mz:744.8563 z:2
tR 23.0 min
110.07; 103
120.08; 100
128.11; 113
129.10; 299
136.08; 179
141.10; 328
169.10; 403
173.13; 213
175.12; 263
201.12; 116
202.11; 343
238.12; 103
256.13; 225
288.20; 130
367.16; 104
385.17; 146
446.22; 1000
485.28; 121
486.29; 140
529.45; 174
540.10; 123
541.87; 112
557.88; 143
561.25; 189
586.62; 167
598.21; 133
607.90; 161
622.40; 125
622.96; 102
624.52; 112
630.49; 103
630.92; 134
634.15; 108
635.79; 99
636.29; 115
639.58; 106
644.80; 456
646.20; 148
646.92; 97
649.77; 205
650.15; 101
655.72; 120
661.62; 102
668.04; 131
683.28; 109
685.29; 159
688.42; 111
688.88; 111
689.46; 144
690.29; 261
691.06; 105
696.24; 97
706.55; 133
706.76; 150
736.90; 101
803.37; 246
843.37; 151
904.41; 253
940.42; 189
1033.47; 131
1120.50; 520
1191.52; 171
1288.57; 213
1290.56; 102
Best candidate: VTPASETLEDPC[Propionamide]R
Assignment confidence: 0.75
Identified fragments: 446.22: y3, 1120.50: y9, 644.80: y11++, 175.12: y1, 690.29: y5, 904.41: y7, 803.37: y6, 256.13: internal PAS, 1288.57: y11, 173.13: a2, 561.25: y4, 1191.52: y10, 1033.47: y8, 201.12: b2, 636.29: y11-NH3++, 238.12: internal PAS-H2O, 635.79: y11-H2O++

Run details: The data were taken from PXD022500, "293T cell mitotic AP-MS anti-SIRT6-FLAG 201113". In terms of species, the sample is from Homo sapiens. Sample conditions: strain: HEK293T; material: cells; treatment: paclitaxel (mitotic arrest); time: mitosis; medium: DMEM with 10% fetal bovine serum; extract: anti-FLAG immunoprecipitation, in-gel digest. Proteins were proteolysed with trypsin. Which instrument and fragmentation? Q Exactive HF and HCD.